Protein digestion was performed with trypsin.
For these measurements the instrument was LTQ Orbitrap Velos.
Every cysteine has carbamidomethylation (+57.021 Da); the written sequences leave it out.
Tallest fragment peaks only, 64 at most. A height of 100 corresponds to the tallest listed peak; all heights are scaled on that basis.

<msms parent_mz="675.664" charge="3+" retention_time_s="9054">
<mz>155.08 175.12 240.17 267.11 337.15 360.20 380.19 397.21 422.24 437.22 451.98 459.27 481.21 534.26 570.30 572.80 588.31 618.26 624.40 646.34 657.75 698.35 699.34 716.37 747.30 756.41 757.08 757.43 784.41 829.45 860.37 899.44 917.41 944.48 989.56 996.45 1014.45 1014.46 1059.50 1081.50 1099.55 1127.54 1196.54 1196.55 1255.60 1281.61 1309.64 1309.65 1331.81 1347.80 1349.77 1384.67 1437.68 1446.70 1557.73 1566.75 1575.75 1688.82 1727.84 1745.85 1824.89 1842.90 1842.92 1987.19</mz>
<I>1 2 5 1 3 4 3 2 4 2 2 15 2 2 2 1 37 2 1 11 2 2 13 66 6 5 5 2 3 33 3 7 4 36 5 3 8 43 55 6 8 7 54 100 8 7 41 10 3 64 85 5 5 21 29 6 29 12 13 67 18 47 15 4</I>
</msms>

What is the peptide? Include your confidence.
[-17.0265]-QAPGIEHLHDDIQEVNAR [99%]

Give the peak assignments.
175.12 (y1), 360.20 (y3), 459.27 (y4), 588.31 (y5), 716.37 (y6), 829.45 (y7), 944.48 (y8), 1059.50 (y9), 1196.55 (y10), 1309.65 (y11), 1446.70 (y12), 1575.75 (y13), 1688.82 (y14), 1745.85 (y15), 1842.90 (y16), 337.15 (b4), 1081.50 (b10), 1196.54 (b11), 1437.68 (b13), 570.30 (y5-H2O), 698.35 (y6-H2O), 699.34 (y6-NH3), 1557.73 (y13-H2O), 1727.84 (y15-H2O), 1824.89 (y16-H2O), 155.08 (a2), 267.11 (EH internal), 380.19 (IEH internal), 397.21 (PGIE internal), 437.22 (GIEH internal), 481.21 (LHDD internal), 534.26 (PGIEH internal)

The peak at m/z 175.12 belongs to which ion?
Ion y1 is the peak at m/z 175.12: the last residue (R), charge 1+.